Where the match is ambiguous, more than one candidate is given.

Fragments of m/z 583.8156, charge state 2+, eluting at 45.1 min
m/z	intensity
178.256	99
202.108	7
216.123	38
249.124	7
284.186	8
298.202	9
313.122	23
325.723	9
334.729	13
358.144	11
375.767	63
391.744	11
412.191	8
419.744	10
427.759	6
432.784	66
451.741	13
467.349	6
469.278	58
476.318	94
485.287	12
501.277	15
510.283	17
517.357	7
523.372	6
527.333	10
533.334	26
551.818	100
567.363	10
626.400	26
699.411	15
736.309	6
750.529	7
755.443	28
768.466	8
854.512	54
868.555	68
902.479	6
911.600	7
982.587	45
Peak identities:
y2+ 313.122
y3+ 412.191
b4+ 527.333
b5+ 626.400
b6+ 755.443
b7+ 854.512
b7++ 427.759
b8++ 501.277
y2-CH4SO+ 249.124
precursor-CH4SO++ 551.818
Call: REKIVEVM[+15.9949]F
Match probability: 99%
Modified residues: oxidation on M8 | Matched intensity: 27% | Cleavages seen: 5 of 8 | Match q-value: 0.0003 | Precursor neutral mass: 1165.617 Da | Order not shown by the fragments: R1-I4

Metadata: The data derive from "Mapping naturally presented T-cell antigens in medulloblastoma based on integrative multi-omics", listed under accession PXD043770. Source species: Homo sapiens. Conditions of this sample: material: brain tumor tissue; clinical group: medulloblastoma; extract: HLA class I immunoprecipitation (W6/32). No digest: the peptides were measured without adding a protease. Instrument used: Orbitrap Fusion Lumos. Fragmentation used: CID.